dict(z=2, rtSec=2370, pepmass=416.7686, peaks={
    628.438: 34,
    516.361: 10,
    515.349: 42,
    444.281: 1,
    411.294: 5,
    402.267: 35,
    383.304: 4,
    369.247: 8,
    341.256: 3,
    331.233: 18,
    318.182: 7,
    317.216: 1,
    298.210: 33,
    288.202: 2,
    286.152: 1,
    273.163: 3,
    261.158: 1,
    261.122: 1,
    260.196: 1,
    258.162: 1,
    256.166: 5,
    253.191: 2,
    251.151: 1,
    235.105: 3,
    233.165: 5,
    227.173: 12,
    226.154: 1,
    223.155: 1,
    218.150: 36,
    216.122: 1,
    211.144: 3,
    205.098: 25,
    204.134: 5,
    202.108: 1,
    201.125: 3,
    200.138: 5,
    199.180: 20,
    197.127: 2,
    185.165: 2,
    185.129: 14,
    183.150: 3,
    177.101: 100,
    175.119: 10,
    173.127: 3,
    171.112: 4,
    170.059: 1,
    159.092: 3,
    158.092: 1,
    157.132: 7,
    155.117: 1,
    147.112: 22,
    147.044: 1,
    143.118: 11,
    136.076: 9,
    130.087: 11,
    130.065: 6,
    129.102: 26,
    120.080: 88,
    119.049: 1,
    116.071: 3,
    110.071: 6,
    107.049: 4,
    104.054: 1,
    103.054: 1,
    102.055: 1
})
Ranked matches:
#1 GFIIAIAK: 0.99
Modified residues: none | Calculated monoisotopic mass: 831.5218 Da | Error: +1.0 ppm | Share of listed intensity explained: 82% | Cleavages seen: 6 of 7 | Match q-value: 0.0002 | Measured neutral mass: 831.523 Da
Peaks accounted for: {"120.080": "immonium F", "129.102": "y1-18", "130.087": "y1-17", "147.112": "y1", "157.132": "internal-IA-28", "177.101": "a2", "185.129": "internal-IA", "199.180": "internal-II-28", "200.138": "y2-18", "201.125": "y2-17", "205.098": "b2", "218.150": "y2", "227.173": "internal-II", "233.165": "internal-FI-28", "256.166": "internal-AIA", "261.158": "internal-FI", "298.210": "internal-IIA", "318.182": "b3", "331.233": "y3", "369.247": "internal-IAIA", "402.267": "y4", "411.294": "internal-IIAI", "515.349": "y5", "628.438": "y6"}

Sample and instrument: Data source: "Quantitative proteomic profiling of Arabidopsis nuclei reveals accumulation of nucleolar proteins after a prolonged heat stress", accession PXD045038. The sample was obtained from Arabidopsis thaliana. Conditions of this sample: strain: Col-0; material: seedling nuclei; time: 15-day-old seedlings; medium: MS medium with 1% sucrose; extract: nuclear protein extract. Digestion of the proteins employed trypsin. Mass spectrometer: Q Exactive Plus.